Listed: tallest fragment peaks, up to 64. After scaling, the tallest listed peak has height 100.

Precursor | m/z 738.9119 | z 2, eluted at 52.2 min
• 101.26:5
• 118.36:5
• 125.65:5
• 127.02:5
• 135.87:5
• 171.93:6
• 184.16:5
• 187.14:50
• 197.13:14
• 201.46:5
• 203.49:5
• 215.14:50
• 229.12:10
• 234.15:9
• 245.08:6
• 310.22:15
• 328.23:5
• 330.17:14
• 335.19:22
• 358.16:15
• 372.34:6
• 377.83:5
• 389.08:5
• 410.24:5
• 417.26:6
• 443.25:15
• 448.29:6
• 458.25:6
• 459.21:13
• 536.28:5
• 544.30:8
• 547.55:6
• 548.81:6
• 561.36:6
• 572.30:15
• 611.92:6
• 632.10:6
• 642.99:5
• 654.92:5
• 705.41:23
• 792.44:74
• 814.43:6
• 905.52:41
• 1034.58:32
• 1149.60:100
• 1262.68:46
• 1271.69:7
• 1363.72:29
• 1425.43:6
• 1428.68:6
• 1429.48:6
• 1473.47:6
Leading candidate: ITIDEISGSIITSK
Assignment confidence: 99%
Molecular formula: C64H113N15O24; Precursor mass error: +0.6 ppm; Explained intensity: 80%; Bonds covered: 11 of 13; Order not shown by the fragments: G8-S9, S13-K14
Peak identities:
* 1149.60 = y11
* 792.44 = y8
* 187.14 = a2
* 215.14 = b2
* 1262.68 = y12
* 905.52 = y9
* 1034.58 = y10
* 1363.72 = y13
* 705.41 = y7
* 335.19 = y3
* 443.25 = b4
* 310.22 = b3-H2O
* 572.30 = b5
* 358.16 = internal IDE
* 330.17 = internal TID
* 197.13 = b2-H2O
* 459.21 = internal TIDE
* 229.12 = internal ID
* 234.15 = y2
* 544.30 = a5
* 245.08 = internal DE
* 448.29 = y4
* 561.36 = y5
* 328.23 = b3

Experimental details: The biological source of the sample is Homo sapiens. The fragmentation method was HCD.